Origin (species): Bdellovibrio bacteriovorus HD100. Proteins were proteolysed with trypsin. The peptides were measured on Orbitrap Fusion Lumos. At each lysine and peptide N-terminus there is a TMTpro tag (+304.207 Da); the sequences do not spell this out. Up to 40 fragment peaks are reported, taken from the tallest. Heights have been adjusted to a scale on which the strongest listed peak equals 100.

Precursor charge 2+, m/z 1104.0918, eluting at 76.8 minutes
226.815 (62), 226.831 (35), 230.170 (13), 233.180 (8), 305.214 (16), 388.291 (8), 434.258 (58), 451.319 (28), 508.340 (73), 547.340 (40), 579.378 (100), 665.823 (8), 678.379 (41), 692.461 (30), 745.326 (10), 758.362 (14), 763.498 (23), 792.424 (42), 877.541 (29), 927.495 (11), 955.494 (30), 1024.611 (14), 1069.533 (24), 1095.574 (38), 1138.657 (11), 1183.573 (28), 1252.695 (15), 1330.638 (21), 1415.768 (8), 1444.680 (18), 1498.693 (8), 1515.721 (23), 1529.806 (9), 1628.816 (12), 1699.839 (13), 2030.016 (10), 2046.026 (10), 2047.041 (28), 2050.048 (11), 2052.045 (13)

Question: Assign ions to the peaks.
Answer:
| m/z | ion |
|---|---|
| 451.319 | y1 |
| 508.340 | y2 |
| 579.378 | y3 |
| 692.461 | y4 |
| 763.498 | y5 |
| 877.541 | y6 |
| 1024.611 | y7 |
| 1138.657 | y8 |
| 1252.695 | y9 |
| 1415.768 | y10 |
| 1529.806 | y11 |
| 434.258 | b1 |
| 547.340 | b2 |
| 678.379 | b3 |
| 792.424 | b4 |
| 955.494 | b5 |
| 1069.533 | b6 |
| 1183.573 | b7 |
| 1330.638 | b8 |
| 1444.680 | b9 |
| 1515.721 | b10 |
| 1628.816 | b11 |
| 1699.839 | b12 |
| 1498.693 | b10-NH3 |
| 927.495 | a5 |
| 1095.574 | precursor-NH3++ |
| 305.214 | tag ion |

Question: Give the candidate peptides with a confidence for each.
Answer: ELMNYNNFNAIAGK
Match probability: 0.99

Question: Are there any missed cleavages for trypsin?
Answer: No missed sites.

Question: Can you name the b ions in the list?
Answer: b1, b2, b3, b4, b5, b6, b7, b8, b9, b10, b11 and b12.

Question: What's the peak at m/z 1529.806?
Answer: You are looking at y11 at m/z 1529.806, which corresponds to the last 11 residues (NYNNFNAIAGK), charge 1+.

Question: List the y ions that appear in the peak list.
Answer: y1, y2, y3, y4, y5, y6, y7, y8, y9, y10 and y11.